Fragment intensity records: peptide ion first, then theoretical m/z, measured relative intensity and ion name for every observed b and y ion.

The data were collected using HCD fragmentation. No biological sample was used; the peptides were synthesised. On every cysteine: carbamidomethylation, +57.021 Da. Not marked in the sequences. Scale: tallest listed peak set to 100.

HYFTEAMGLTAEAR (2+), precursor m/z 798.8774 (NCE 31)
• (175.119 10.0) [y1]
• (246.156 17.0) [y2]
• (301.130 81.0) [b2]
• (446.236 3.0) [y4]
• (448.198 11.0) [b3]
• (547.283 7.0) [y5]
• (549.246 3.0) [b4]
• (660.367 2.0) [y6]
• (678.288 5.0) [b5]
• (717.389 19.0) [y7]
• (749.325 7.0) [b6]
• (848.429 17.0) [y8]
• (880.366 4.0) [b7]
• (919.467 26.0) [y9]
• (937.387 2.0) [b8]
• (1048.509 18.0) [y10]
• (1149.557 38.0) [y11]
• (1296.625 100.0) [y12]
• (1351.599 2.0) [b12]
• (1459.689 37.0) [y13]

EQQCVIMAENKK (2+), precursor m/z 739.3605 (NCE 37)
• (147.113 20.0) [y1]
• (258.108 41.3) [b2]
• (275.208 35.0) [y2]
• (386.167 11.2) [b3]
• (389.251 51.3) [y3]
• (518.293 31.2) [y4]
• (589.330 71.2) [y5]
• (720.371 100.0) [y6]
• (833.455 100.0) [y7]
• (932.523 38.7) [y8]
• (1092.554 38.7) [y9]
• (1220.613 10.0) [y10]

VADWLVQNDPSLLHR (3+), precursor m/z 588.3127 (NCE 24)
• (171.113 46.0) [b2]
• (175.119 7.0) [y1]
• (286.140 27.0) [b3]
• (312.178 12.0) [y2]
• (361.719 37.0) [y6 2+]
• (419.233 3.0) [y7 2+]
• (425.262 9.0) [y3]
• (472.219 11.0) [b4]
• (476.254 7.0) [y8 2+]
• (538.346 4.0) [y4]
• (540.283 31.0) [y9 2+]
• (585.303 27.0) [b5]
• (589.817 76.0) [y10 2+]
• (625.378 5.0) [y5]
• (646.359 63.0) [y11 2+]
• (684.372 9.0) [b6]
• (722.431 53.0) [y6]
• (739.399 34.0) [y12 2+]
• (796.913 100.0) [y13 2+]
• (812.430 3.0) [b7]
• (832.431 51.0) [y14 2+]
• (837.458 8.0) [y7]
• (951.501 15.0) [y8]
• (1041.500 3.0) [b9]
• (1079.559 14.0) [y9]
• (1178.628 6.0) [y10]